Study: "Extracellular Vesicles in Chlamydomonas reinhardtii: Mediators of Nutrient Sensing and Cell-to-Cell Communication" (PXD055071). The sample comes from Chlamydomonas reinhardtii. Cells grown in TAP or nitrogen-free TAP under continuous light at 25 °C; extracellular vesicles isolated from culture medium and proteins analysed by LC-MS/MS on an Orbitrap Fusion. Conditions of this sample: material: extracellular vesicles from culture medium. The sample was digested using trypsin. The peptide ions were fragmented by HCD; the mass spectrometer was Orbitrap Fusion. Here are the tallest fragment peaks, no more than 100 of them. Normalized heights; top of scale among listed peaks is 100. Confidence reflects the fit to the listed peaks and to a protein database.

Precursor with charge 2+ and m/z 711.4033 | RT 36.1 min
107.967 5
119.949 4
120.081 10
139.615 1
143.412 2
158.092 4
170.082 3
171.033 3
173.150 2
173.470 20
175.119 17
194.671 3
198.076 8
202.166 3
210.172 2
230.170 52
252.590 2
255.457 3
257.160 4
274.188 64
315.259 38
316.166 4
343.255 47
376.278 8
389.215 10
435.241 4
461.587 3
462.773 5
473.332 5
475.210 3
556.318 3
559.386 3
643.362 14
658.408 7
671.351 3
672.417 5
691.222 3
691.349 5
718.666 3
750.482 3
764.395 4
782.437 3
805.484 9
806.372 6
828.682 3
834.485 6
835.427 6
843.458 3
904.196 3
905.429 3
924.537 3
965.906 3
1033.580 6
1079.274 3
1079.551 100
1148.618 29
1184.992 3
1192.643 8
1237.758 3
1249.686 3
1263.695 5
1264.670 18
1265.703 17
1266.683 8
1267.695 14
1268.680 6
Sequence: [+229.1629]-IPFAFLDDVR (0.99)
Modified residues: a TMT 6/10/11-plex tag on the N-terminus
Elemental formula: C65[13C]4H105N14[15N]O17
Calculated mass: 1420.7917 Da
Error: +0.2 ppm
Cleavages seen: 7 of 9
From protein: R-SNARE protein, VAMP71-family (CHLRE_06g278172v5, A0A2K3DP36)
Position in protein: 78-87
Taxon: Chlamydomonas reinhardtii
Residues the ladder does not order: P2-F3, L6-D7
Fragment assignments: 120.081 F immonium | 158.092 y1-NH3 | 175.119 y1 | 230.170 intact tag | 257.160 y2-NH3 | 274.188 y2 | 315.259 a1 | 316.166 internal PFA | 343.255 b1 | 389.215 y3 | 559.386 a3 | 658.408 b4 | 691.349 internal PFAFLD | 764.395 y6 | 805.484 b5 | 835.427 y7 | 1079.551 y9 | 1148.618 b8